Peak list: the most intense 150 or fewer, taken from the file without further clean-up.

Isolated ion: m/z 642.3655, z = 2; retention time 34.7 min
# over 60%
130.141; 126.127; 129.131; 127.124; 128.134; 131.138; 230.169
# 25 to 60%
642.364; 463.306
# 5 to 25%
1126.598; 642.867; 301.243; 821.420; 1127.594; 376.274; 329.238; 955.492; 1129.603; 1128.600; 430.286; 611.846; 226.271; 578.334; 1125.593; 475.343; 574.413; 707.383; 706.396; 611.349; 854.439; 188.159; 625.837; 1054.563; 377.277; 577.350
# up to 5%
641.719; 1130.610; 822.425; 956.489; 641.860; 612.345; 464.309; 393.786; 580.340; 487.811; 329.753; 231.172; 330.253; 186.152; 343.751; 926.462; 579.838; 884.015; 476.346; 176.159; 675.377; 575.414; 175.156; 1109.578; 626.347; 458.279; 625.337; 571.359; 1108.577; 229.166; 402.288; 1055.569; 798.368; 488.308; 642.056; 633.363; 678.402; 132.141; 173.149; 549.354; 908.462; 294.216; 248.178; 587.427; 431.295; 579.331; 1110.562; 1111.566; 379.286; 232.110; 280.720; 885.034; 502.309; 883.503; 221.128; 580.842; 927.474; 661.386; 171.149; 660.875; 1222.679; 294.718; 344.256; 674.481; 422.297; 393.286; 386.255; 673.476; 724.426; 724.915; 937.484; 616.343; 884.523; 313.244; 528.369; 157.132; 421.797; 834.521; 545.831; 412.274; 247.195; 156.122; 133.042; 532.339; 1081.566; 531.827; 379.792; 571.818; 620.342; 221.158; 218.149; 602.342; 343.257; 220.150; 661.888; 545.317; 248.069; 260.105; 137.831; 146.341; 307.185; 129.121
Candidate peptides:
1. (+229.16)-VTFEDSK(+229.16) (very strong, 99%)
Modified residues: a TMT 6/10/11-plex tag on the N-terminus and a TMT 6/10/11-plex tag on K7
Calculated monoisotopic mass: 1282.7175 Da
Mass error: -0.8 ppm
Matched intensity: 72%
Cleavages seen: 6 of 6
Protein: Melanoma inhibitory activity protein 2 (MIA2, Q96PC5)
Measured neutral mass: 1282.716 Da
Order not fixed by the main ion series: none
Assigned peaks:
ion	m/z
reporter ion	126.127
reporter ion	127.124
reporter ion	128.134
reporter ion	129.131
reporter ion	130.141
reporter ion	131.138
reporter ion M+1	132.141
intact tag	230.169
intact tag M+1	231.172
a1	301.243
b1	329.238
y1	376.274
y1 M+1	377.277
a2	402.288
b2-H2O	412.274
b2	430.286
y2	463.306
y2 M+1	464.309
a3	549.354
b3	577.350
y3	578.334
y3 M+1	579.331
prec-H2O++	633.363
prec++	642.364
prec++ M+1	642.867
a4	678.402
b4	706.396
y4	707.383
b5	821.420
b5 M+1	822.425
y5	854.439
b6	908.462
y6-H2O	937.484
y6	955.492
y6 M+1	956.489

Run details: The sample comes from Homo sapiens. Experimental condition: strain: SaOS-2; material: osteosarcoma cells; tmt mix: MST4 overexpression and empty vector control, three replicates each. The protease used was trypsin. Acquisition: HCD on Orbitrap Fusion.